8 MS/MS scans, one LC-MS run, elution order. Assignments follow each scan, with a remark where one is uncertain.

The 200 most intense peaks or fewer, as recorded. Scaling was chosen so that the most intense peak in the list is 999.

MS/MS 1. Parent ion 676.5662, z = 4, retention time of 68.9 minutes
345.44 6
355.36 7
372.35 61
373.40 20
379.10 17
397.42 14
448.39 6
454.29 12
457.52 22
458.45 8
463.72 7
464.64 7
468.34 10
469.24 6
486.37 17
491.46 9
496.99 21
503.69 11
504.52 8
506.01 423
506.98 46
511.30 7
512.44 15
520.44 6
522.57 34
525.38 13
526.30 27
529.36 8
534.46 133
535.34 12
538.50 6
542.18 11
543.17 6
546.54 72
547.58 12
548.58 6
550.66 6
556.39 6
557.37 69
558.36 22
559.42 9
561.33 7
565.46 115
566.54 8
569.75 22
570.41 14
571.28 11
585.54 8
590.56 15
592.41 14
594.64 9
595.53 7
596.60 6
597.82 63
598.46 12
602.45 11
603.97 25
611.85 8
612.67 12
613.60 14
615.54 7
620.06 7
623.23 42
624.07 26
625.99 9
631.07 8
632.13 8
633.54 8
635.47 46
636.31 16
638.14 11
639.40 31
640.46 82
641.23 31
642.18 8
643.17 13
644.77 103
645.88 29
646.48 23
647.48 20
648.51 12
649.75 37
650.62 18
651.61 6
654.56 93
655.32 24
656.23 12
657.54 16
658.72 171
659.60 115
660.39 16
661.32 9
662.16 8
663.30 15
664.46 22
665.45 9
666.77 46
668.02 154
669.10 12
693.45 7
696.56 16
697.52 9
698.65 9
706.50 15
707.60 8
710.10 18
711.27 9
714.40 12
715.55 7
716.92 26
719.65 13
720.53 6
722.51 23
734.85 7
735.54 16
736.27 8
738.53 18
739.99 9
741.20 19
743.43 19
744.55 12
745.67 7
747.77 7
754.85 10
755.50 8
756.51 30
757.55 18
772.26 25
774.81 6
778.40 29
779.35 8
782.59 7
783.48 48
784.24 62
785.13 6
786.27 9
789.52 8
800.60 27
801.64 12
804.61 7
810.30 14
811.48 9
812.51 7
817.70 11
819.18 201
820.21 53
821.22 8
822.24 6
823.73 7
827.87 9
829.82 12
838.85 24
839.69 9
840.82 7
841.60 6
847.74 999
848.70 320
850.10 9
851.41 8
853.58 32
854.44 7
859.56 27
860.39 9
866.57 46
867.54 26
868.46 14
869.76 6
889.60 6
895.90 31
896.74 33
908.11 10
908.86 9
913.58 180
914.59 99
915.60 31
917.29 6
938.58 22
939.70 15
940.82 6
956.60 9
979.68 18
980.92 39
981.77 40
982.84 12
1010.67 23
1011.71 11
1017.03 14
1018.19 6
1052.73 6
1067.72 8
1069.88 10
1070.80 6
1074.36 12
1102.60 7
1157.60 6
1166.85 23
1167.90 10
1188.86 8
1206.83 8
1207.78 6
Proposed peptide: GAP[Oxidation]GDRGEP[Oxidation]GPP[Oxidation]GPAGFAGPP[Oxidation]GADGQPGAK (prob. 30%)
Measured neutral mass: 2702.236 Da
Interpreted peaks: b19(2+) (847.74), y11(2+) (506.01), b18(2+) (819.18), y10 (913.58), y12(2+) (534.46), y10 isotope (914.59), y7-H2O (654.56), y6 (557.37), b8 (756.51), y9 (800.60), y11 (1010.67), b26(2+) (1166.85), y6 isotope (558.36), b8 isotope (757.55), y9 isotope (801.64), y11 isotope (1011.71)

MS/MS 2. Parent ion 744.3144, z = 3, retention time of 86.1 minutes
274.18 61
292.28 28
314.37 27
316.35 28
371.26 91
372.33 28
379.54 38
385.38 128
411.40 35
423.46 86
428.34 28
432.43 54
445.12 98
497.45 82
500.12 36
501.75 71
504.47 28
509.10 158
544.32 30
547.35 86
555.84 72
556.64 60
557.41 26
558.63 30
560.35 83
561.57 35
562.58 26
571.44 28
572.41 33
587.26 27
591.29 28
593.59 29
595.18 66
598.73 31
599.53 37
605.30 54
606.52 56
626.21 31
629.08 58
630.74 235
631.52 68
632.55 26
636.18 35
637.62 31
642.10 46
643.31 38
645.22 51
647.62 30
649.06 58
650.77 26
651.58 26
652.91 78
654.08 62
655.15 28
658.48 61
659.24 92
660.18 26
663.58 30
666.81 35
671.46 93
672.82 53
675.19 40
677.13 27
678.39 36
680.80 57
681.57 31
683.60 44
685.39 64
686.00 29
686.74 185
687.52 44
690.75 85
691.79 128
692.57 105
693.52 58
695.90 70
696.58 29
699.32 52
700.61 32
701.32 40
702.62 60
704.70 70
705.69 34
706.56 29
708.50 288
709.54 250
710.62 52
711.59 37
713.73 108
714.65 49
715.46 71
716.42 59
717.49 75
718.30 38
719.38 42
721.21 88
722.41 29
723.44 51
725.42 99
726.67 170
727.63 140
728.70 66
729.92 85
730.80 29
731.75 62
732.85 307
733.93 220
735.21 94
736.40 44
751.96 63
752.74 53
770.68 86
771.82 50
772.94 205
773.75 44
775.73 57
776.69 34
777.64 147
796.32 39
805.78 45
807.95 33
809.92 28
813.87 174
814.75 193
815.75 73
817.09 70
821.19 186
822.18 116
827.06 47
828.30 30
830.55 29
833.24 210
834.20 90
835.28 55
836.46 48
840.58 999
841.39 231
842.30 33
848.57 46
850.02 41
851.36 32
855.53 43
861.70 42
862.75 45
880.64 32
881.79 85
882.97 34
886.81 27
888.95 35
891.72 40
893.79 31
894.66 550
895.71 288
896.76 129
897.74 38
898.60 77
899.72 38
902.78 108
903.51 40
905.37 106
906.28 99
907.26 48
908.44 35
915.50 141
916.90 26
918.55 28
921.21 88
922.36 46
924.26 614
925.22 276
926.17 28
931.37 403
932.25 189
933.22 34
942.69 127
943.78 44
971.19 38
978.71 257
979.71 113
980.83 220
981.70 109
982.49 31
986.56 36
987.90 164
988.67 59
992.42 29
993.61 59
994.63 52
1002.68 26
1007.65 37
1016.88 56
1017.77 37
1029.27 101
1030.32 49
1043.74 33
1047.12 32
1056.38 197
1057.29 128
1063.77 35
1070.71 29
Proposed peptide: C[Carbamidomethyl]PIGYSGLSC[Propionamide]ESC[Carbamidomethyl]DAHFTR (prob. 70%)
Measured neutral mass: 2229.921 Da
Interpreted peaks: y16(2+) (931.37), b17(2+) or y17-H2O(2+) (978.71), y14(2+) (821.19), y13(2+) (777.64), b18(2+) (1029.27), b7 (735.21), b3 (371.26), y4 (560.35), y8(2+) (497.45), b7 isotope (736.40), b3 isotope (372.33), b5 (591.29)

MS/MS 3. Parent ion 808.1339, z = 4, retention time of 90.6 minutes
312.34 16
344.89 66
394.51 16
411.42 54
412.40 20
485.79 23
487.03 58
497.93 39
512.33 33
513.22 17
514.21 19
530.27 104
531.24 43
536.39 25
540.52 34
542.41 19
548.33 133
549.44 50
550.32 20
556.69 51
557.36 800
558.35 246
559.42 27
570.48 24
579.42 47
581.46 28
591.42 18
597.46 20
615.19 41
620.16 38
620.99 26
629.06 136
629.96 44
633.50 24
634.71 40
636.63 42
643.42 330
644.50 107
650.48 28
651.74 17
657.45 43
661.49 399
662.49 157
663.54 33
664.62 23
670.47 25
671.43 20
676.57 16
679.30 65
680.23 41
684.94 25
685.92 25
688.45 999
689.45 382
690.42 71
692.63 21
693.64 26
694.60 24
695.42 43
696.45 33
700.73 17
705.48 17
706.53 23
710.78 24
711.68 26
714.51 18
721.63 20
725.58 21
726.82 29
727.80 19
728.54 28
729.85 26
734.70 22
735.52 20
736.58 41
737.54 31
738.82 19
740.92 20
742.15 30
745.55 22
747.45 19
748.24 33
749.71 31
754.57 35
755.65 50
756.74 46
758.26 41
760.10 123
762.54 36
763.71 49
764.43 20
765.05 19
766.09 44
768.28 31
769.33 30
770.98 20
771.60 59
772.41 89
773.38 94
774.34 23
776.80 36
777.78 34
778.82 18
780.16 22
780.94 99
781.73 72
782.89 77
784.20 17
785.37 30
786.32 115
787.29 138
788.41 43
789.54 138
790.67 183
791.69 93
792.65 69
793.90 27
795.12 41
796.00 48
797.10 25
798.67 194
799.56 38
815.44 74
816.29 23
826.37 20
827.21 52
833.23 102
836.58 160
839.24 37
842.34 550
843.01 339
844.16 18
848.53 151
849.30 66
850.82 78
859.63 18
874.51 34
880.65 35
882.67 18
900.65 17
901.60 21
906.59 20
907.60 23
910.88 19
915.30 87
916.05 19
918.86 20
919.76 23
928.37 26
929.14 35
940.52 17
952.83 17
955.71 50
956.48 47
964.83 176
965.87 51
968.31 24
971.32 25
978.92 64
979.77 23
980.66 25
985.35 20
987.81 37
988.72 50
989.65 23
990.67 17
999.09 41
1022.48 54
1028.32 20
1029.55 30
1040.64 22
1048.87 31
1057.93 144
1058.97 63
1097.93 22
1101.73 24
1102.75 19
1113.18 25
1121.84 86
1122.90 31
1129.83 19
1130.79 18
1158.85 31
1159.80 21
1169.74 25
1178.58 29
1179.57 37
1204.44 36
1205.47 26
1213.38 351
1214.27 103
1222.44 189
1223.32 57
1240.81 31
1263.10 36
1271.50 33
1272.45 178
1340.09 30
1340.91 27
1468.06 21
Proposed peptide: QKQEEESLGQVTDQVEVN[Deamidated]AQNSVPDEEAK (prob. 30%) or QKQEEESLGQVTDQ[Deamidated]VEVNAQNSVPDEEAK (prob. 25%) or QKQ[Deamidated]EEESLGQVTDQVEVNAQNSVPDEEAK (prob. 10%) or QKQEEESLGQVTDQVEVNAQ[Deamidated]NSVPDEEAK (prob. 5%)
Measured neutral mass: 3228.506 Da
Interpreted peaks under the best match: y6 (688.45), b7-NH3 or b15-NH3(2+) (842.34), y6 isotope (689.45), b22-H2O(2+) (1213.38), b5 (643.42), b22(2+) (1222.44), b17(2+) (964.83), b19(2+) (1057.93), y7 (787.29), b11(2+) (629.06), b5 isotope (644.50), b6 (772.41), b16(2+) (915.30), b20(2+) (1121.84), y7 isotope (788.41), y8 (874.51), b9 (1029.55)

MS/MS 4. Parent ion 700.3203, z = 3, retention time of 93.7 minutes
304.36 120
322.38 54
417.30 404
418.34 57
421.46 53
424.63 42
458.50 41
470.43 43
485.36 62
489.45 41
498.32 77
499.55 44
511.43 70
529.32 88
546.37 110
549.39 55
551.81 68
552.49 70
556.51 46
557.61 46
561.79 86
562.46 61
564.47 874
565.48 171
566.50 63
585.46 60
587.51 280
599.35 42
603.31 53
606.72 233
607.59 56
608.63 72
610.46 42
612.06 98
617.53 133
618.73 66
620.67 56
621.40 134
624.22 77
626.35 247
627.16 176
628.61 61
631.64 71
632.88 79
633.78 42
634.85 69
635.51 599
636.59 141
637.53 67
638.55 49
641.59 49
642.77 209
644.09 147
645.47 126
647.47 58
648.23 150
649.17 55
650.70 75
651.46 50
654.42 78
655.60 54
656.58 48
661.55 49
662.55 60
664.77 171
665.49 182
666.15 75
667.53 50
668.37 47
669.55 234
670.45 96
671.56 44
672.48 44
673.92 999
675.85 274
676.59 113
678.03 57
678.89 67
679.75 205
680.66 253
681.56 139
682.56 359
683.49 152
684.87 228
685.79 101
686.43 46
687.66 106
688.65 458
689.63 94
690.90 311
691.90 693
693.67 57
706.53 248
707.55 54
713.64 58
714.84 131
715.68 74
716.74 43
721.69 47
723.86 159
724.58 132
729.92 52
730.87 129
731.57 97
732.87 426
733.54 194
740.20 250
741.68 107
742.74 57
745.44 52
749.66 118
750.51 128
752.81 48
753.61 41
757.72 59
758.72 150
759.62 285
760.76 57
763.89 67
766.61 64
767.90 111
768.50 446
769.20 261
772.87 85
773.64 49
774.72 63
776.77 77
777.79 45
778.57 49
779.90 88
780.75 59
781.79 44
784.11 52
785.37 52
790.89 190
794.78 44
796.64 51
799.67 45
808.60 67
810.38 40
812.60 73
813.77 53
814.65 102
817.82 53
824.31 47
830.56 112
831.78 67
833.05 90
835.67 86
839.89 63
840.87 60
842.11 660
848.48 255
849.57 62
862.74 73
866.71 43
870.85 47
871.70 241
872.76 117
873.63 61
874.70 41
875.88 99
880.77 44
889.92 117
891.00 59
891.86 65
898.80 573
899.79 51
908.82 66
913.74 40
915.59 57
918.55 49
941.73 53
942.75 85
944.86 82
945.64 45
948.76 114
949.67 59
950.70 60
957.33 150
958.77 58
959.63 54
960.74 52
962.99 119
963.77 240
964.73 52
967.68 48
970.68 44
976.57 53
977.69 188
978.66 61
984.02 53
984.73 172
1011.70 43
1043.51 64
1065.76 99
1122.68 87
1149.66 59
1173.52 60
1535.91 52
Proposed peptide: TTTTN[Deamidated]TQVEGDDEAAFLER (prob. 50%) or TTTTNTQ[Deamidated]VEGDDEAAFLER (prob. 45%)
Measured neutral mass: 2097.939 Da
Interpreted peaks under the best match: y4 (564.47), b16(2+) (842.11), y5 (635.51), y16(2+) or b17(2+) (898.80), b13-H2O(2+) (688.65), b15(2+) (768.50), b14(2+) (732.87), y3 (417.30), b15-H2O(2+) (759.62), y12(2+) (675.85), b8 (848.48), y13(2+) (740.20), y6 (706.53), y11(2+) (626.35), b9 (977.69), y4 isotope (565.48), y5 isotope (636.59), b6 (621.40), y11-H2O(2+) or y5-H2O (617.53), y2 or b3 (304.36), b18(2+) (962.99), y9 (1065.76), b16-H2O(2+) (833.05), y10 (1122.68), y7 (835.67), y10(2+) (561.79), b8 isotope (849.57), b9 isotope (978.66), b11 (1149.66), y6 isotope (707.55)

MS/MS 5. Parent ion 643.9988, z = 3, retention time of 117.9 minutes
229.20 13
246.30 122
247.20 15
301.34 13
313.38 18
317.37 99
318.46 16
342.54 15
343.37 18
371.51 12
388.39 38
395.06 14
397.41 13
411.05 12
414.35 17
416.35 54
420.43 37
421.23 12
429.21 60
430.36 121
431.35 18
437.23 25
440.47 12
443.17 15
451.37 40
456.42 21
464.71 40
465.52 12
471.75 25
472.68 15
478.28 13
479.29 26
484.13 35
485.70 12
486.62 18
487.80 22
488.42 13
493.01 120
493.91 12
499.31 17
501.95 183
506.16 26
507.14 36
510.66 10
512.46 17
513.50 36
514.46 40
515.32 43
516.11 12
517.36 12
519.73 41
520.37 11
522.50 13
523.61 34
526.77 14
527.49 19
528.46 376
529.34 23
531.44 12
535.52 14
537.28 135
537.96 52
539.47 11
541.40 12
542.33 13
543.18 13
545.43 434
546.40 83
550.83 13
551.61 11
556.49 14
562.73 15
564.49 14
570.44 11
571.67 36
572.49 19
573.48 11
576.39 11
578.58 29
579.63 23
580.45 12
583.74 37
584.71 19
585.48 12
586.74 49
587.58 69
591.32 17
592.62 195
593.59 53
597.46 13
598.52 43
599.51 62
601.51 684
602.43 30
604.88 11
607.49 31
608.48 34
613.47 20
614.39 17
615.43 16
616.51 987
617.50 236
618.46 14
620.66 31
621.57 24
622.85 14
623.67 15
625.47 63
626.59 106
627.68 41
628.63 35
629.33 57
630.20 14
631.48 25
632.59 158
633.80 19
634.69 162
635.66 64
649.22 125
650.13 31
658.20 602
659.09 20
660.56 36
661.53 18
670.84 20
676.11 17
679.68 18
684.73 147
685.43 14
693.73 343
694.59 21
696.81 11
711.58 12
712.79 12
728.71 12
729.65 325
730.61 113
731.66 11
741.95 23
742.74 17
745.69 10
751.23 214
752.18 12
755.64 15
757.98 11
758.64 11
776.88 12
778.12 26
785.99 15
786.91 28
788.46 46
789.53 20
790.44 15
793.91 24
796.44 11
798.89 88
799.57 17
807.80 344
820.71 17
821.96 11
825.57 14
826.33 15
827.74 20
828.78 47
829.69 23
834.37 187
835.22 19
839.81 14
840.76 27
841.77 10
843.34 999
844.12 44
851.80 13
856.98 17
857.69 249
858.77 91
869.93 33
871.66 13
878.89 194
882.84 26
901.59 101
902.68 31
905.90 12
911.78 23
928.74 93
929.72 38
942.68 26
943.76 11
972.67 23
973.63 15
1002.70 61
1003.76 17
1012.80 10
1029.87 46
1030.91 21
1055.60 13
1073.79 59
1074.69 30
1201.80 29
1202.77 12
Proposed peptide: C[Propionamide]DRVDQLTAQLADLAAR (prob. 65%)
Measured neutral mass: 1928.975 Da
Interpreted peaks: b15(2+) (843.34), y6 (616.51), b10(2+) (601.51), b11(2+) (658.20), y5 or b4 (545.43), b14(2+) (807.80), y13(2+) or b12(2+) (693.73), y7 (729.65), y8 (857.69), y6 isotope (617.50), b13(2+) (751.23), b10-H2O(2+) (592.62), y16(2+) or b16(2+) (878.89), b8(2+) (501.95), b12-H2O(2+) or y13-H2O(2+) (684.73), b9(2+) (537.28), b11-H2O(2+) (649.22), y2 (246.30), y4 (430.36), b8-H2O(2+) (493.01), y7 isotope (730.61), b7 (901.59), y3 (317.37), y9 (928.74), y8 isotope (858.77), y6-NH3 (599.51), b8 (1002.70), b9 (1073.79), b6 (788.46), y6-H2O (598.52), y9 isotope (929.72), b5 (660.56), b7 isotope (902.68), b9 isotope (1074.69), b10 (1201.80), b6 isotope (789.53), y4 isotope (431.35), b5 isotope (661.53), b8 isotope (1003.76), b10 isotope (1202.77)

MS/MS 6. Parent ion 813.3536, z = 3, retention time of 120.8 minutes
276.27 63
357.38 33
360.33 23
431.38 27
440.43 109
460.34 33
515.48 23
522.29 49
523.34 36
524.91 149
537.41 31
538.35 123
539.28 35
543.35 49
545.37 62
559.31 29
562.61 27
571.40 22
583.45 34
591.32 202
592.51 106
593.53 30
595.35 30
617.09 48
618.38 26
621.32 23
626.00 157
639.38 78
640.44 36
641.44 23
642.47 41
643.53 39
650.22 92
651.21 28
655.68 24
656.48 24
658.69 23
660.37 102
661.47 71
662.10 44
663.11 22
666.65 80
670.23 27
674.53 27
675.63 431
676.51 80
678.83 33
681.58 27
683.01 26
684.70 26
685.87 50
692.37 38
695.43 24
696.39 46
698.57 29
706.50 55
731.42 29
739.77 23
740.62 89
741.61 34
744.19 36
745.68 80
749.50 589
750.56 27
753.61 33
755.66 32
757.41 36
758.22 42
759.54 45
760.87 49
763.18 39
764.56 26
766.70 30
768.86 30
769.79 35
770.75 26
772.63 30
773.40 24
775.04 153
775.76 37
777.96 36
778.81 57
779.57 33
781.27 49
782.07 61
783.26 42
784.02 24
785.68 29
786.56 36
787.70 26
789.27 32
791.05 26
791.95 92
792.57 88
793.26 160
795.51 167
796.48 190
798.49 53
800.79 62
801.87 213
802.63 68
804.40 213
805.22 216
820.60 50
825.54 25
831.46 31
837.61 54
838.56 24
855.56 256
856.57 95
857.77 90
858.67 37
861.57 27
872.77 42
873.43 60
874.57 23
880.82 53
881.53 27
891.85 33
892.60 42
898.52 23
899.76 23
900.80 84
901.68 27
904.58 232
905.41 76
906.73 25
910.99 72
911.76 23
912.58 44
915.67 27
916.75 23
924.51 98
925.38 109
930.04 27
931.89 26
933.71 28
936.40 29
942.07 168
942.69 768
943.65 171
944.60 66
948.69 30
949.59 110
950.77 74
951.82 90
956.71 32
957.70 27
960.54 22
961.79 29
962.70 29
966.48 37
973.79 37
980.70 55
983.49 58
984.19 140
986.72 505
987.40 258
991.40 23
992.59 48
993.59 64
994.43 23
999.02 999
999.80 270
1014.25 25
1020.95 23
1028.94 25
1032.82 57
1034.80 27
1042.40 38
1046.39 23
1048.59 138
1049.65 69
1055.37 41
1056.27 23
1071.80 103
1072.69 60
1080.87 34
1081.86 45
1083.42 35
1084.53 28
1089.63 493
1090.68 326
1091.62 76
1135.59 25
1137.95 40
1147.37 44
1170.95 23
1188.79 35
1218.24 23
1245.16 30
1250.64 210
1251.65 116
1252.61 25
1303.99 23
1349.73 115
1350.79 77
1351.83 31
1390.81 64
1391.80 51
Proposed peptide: MQEAMTQEVSDVFSDTTT[Phospho]PIK (prob. 90%)
PTMs: phosphorylation on T18
Measured neutral mass: 2437.039 Da
Interpreted peaks: y8 (942.69), y9 (1089.63), b12(2+) (675.63), y9 isotope (1090.68), y7 (855.56), b11 (1250.64), b5 (591.32), y8 isotope (943.65), b17-H2O(2+) (942.07), b11(2+) (626.00), b9 (1048.59), y4 (538.35), b11 isotope (1251.65), b12 (1349.73), b8 (949.59), y4-H3PO4 (440.43), y16(2+) or y8-H2O (924.51), y7 isotope (856.57), b14(2+) (792.57), b16(2+) (900.80), y13(2+) (745.68), y5 (639.38), b12 isotope (1350.79), b8 isotope (950.77), b9 isotope (1049.65), y12 (1390.81), y6-H3PO4 (642.47), b6 (692.37), y5 isotope (640.44), y4 isotope (539.28), b4 (460.34), y3 (357.38), b10 (1135.59)

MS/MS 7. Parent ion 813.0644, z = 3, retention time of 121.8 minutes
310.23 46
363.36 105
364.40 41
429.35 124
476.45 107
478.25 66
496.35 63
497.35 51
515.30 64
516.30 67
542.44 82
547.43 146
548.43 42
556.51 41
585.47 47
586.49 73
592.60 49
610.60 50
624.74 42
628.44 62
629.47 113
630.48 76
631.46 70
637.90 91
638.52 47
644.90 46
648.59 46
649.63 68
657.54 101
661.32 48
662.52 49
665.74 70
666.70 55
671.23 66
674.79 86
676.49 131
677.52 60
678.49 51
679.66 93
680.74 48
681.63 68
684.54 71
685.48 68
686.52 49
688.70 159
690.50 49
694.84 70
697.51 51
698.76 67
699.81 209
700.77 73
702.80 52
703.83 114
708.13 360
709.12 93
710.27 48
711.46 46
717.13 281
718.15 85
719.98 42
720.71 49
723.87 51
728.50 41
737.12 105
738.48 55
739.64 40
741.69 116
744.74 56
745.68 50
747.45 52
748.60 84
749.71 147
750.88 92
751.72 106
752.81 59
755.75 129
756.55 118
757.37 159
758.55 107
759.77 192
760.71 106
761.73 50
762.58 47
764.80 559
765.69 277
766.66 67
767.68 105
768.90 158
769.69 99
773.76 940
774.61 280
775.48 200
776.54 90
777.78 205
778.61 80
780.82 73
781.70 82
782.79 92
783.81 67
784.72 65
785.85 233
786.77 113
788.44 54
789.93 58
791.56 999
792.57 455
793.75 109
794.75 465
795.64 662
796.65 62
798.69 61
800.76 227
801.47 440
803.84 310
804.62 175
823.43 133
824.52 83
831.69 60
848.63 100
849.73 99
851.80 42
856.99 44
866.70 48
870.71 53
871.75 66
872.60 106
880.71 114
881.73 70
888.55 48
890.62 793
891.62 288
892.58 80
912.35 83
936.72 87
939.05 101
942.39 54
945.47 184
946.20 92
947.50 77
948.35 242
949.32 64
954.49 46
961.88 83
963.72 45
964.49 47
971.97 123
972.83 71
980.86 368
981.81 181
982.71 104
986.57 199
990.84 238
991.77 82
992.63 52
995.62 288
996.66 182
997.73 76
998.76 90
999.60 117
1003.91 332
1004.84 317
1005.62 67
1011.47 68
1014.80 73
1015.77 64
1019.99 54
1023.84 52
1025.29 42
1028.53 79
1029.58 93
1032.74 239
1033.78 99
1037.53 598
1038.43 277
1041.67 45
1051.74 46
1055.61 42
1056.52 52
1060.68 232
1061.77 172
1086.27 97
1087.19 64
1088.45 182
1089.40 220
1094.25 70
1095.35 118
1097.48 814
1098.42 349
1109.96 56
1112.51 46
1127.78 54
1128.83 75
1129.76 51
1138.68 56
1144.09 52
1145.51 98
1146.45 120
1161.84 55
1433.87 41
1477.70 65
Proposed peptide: NQWIDN[Deamidated]VEKM[Oxidation]TGLVDEAIDTK at M+1 (prob. 85%)
PTMs: deamidation on N6 and oxidation on M10
Measured neutral mass: 2436.171 Da (M+1 peak)
Interpreted peaks: y7 (791.56), b13(2+) (773.76), y19(2+) (1097.48), y8 (890.62), b18(2+) (1037.53), y7 isotope (792.57), b17(2+) (980.86), y9 (1003.91), y8 isotope (891.62), y17(2+) (948.35), y10 (1060.68), y10 isotope (1061.77), y5 (547.43), y6 (676.49), b3 (429.35), b19(2+) (1095.35), b10-H2O(2+) or a5 (629.47), y4 (476.45), y3 (363.36), b5 (657.54), b4 (542.44), y6 isotope (677.52), y5 isotope (548.43), b12 (1433.87)

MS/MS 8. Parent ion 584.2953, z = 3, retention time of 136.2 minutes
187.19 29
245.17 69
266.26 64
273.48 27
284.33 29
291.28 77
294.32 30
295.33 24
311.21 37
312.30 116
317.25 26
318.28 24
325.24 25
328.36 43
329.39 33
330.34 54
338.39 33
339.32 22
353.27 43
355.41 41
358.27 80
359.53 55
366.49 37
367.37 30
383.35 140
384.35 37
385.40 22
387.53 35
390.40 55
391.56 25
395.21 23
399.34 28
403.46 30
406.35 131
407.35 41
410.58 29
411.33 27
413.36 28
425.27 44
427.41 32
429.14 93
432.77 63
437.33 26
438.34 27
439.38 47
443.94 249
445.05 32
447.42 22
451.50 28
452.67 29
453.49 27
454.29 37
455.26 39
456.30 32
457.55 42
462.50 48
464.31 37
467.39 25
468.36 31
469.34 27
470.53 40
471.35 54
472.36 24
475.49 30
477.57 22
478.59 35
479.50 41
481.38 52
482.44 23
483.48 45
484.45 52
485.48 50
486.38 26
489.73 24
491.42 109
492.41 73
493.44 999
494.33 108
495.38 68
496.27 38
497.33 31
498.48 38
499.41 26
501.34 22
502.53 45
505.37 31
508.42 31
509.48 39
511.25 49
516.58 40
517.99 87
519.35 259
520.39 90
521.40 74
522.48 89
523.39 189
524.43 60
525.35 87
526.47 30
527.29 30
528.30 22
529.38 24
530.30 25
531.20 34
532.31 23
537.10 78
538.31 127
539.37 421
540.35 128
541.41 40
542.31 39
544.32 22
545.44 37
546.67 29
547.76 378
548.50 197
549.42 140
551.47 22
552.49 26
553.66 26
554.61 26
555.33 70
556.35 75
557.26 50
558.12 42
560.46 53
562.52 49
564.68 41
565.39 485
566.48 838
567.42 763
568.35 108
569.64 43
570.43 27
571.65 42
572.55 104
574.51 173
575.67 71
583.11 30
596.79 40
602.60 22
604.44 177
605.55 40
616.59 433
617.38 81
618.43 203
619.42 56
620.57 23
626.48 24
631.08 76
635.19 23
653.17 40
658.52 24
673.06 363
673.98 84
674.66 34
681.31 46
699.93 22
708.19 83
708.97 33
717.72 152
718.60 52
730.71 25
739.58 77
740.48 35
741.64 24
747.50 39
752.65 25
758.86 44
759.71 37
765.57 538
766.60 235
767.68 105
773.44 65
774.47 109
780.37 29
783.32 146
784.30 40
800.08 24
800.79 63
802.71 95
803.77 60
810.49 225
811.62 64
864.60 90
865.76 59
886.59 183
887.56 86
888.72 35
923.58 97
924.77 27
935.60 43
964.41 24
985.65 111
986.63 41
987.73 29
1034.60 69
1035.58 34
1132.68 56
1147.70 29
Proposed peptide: C[Carbamidomethyl]TEGPIDLVFVIDGSK at M+1 (prob. 90%)
PTMs: carbamidomethylation on C1
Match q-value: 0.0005
Measured neutral mass: 1749.864 Da (M+1 peak)
Interpreted peaks: b9(2+) (493.44), y7 (765.57), b11(2+) (616.59), b12(2+) (673.06), y5 (519.35), b8(2+) (443.94), y7 isotope (766.60), y6 (618.43), b8 (886.59), y7(2+) (383.35), y4 (406.35), b9 (985.65), b15(2+) (802.71), y8 (864.60), y5 isotope (520.39), b8 isotope (887.56), y3 (291.28), b7 (773.44), y8 isotope (865.76), b10 (1132.68), y6 isotope (619.42), b9 isotope (986.63), y4 isotope (407.35)

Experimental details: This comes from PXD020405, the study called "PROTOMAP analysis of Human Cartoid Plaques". The sample derives from Homo sapiens. Sample details: material: carotid atherosclerotic plaque tissue; clinical group: carotid atherosclerosis; method: SDS-PAGE in-gel tryptic digest, label-free LC-MS/MS; fraction: gel band 4. The protease used was trypsin. Dissociation method: CID. Fragment tolerance: 0.5 m/z.